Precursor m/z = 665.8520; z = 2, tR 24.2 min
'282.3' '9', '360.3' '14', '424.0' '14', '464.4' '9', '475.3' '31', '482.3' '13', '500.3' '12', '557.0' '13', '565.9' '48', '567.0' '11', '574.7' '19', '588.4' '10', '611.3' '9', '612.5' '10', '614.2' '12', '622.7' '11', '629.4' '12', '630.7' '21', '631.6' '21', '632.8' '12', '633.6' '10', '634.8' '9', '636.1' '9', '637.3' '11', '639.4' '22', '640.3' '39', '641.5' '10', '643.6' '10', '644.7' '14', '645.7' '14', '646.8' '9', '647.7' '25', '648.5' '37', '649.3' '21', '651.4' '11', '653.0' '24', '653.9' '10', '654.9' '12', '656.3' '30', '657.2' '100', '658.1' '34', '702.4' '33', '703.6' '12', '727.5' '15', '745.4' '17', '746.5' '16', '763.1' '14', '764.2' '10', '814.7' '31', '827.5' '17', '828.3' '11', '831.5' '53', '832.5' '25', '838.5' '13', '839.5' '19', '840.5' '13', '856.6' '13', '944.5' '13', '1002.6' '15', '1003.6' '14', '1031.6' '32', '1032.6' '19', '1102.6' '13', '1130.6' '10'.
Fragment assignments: 282.3 [b3-18], 360.3 [y3], 475.3 [y4], 482.3 [b5-18], 500.3 [b5], 565.9 [y10^2+], 588.4 [y5], 611.3 [b6-18], 629.4 [b6], 657.2 [parent-18^2+], 702.4 [y6], 703.6 [y6 iso1], 831.5 [y7], 832.5 [y7 iso1], 838.5 [b8-18], 839.5 [b8-17], 840.5 [b8-17 iso1], 856.6 [b8], 944.5 [y8], 1031.6 [y9], 1032.6 [y9 iso1], 1130.6 [y10]
Suggested sequence: VTVSLENLDNAR
Probability correct: 99%
Explained intensity: 43%; Cleavages seen: 8 of 11; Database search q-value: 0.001; Source protein: Hypothetical_protein_-_conserved (LINF_260024900, A0A6L0XGR3); Residues: 145-156; Organism: Leishmania infantum; Observed mass: 1329.689 Da; Residues the ladder does not order: V1-T2, N10-R12

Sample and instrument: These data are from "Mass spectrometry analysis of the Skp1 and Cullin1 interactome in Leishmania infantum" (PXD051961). This sample is of Leishmania infantum origin. Conditions of this sample: material: promastigote cells; genotype: 3xmyc-mCherry::CUL1 tagged; treatment: anti-myc pull-down, bait CUL1; extract: anti-myc immunoprecipitate, on-bead tryptic digest. Protein digestion was performed with trypsin. How were the spectra acquired? On LTQ Orbitrap Velos, using CID. Expect fragment mass errors of up to 0.5 m/z.